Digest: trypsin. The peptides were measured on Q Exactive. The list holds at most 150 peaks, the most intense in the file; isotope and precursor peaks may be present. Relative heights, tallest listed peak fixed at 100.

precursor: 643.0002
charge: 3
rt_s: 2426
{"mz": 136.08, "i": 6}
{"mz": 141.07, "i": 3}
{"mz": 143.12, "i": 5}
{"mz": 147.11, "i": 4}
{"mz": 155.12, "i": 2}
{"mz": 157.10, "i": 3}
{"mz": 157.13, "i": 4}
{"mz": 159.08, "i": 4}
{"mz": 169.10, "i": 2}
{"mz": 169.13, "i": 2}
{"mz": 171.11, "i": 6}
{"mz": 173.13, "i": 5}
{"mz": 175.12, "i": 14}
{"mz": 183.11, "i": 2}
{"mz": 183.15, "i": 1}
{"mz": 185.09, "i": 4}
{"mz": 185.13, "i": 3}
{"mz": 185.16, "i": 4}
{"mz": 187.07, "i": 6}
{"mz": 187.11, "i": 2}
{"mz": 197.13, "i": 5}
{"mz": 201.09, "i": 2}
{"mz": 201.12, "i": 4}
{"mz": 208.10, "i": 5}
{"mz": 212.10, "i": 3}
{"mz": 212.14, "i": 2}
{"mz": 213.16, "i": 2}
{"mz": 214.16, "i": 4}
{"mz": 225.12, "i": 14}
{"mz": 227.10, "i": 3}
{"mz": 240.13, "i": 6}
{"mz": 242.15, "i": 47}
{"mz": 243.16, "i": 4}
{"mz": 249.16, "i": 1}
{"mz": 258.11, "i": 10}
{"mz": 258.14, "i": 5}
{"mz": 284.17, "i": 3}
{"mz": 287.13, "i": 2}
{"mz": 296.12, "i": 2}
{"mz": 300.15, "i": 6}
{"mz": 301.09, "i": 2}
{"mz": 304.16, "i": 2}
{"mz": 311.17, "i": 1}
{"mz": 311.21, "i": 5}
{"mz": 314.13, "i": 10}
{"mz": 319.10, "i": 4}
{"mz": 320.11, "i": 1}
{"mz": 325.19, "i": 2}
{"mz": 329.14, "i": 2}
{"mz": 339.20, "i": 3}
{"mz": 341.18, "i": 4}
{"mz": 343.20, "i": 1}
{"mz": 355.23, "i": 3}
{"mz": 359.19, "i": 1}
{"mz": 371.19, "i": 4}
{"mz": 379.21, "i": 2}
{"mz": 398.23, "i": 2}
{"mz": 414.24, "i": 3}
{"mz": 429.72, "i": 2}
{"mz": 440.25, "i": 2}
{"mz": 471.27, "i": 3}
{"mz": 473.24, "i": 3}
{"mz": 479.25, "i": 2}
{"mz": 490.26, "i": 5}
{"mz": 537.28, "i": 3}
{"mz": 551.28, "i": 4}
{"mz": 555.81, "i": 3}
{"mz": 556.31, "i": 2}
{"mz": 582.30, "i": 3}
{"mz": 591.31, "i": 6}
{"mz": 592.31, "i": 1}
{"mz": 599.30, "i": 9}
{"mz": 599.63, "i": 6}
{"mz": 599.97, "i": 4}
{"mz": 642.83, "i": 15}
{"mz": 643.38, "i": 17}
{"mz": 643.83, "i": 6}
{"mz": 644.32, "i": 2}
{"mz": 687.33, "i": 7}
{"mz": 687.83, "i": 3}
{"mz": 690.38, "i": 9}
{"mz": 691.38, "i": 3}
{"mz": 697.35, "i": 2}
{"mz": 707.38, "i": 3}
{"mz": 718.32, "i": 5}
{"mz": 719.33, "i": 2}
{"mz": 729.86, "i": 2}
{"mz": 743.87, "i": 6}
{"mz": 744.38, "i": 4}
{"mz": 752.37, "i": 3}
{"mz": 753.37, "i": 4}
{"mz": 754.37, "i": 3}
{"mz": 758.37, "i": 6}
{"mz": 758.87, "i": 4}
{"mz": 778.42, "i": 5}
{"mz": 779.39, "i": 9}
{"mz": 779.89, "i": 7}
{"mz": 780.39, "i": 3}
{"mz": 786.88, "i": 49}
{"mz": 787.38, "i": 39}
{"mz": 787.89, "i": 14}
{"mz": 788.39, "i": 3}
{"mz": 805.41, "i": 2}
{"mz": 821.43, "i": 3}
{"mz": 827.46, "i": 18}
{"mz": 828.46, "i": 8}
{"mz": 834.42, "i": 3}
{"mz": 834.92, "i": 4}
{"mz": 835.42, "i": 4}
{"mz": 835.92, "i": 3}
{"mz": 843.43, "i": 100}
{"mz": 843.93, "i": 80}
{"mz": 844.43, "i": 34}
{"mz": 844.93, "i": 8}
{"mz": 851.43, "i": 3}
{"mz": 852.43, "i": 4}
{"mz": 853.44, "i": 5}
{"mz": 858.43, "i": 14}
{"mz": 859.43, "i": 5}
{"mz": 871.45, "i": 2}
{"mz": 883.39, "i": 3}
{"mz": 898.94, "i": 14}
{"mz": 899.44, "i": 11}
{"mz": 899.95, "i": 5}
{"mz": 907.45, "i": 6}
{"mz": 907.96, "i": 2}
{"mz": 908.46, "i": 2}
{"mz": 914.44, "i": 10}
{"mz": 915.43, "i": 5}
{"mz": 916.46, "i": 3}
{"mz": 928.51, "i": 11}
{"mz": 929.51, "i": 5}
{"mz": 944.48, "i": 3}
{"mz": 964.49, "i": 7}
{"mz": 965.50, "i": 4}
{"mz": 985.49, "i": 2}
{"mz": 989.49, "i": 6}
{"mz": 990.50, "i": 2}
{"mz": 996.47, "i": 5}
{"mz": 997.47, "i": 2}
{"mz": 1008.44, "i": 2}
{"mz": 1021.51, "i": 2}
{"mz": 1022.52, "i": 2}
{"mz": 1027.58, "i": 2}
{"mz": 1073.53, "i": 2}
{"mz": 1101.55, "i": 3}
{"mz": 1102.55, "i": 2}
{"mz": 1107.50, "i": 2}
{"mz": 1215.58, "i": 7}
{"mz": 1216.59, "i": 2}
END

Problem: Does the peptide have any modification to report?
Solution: No, nothing to report.

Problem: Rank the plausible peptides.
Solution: LQLGGSRPEPSDVTSVER
ID confidence: 0.99
Also possible: none

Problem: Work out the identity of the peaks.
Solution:
y16 2+ 843.43
y16 2+ isotope 843.93
y15 2+ 786.88
b2 242.15
y15 2+ isotope 787.38
y16 2+ 2nd isotope 844.43
y15 2+ 2nd isotope 787.89
y1 175.12
b2-NH3 225.12
y17-NH3 2+ 898.94
y17-NH3 2+ isotope 899.44
internal-EPS 314.13
y6 690.38
y16 2+ 3rd isotope 844.93
y11 1215.58
y9 989.49
internal-LG 171.11
y17 2+ 907.45
y5 591.31
y14 2+ 758.37
internal-LG-CO 143.12
internal-VT-CO 173.13
y17-NH3 2+ 2nd isotope 899.95
y4 490.26
internal-VT 201.12
a2 214.16
b2 isotope 243.16
y16-NH3 2+ 834.92
y14 2+ isotope 758.87
internal-PS 185.09
y16-NH3 2+ isotope 835.42
internal-PS-CO 157.10
y6 isotope 691.38
y4-NH3 473.24
y16-H2O 2+ 834.42
y15 2+ 3rd isotope 788.39
y16-NH3 2+ 2nd isotope 835.92
b3 355.23
internal-PE 227.10
internal-EPS-H2O 296.12
y17 2+ isotope 907.96
internal-VT-H2O 183.11
internal-SV 187.11
y2 304.16
internal-SV-H2O 169.10
y9 isotope 990.50
y7 805.41
y11 isotope 1216.59
y13 2+ 729.86
y2-NH3 287.13
y17 2+ 2nd isotope 908.46
y5 isotope 592.31

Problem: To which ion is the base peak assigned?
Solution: Identity of m/z 843.43: y16 2+ - the last 16 residues (LGGSRPEPSDVTSVER), charge 2+.

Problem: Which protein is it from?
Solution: Signal peptidase (BHS09_18785, A0AAE6G0X7), residues 70 to 87 (other genes whose proteins hold it: 1).

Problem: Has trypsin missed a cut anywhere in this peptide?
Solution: Zero missed sites.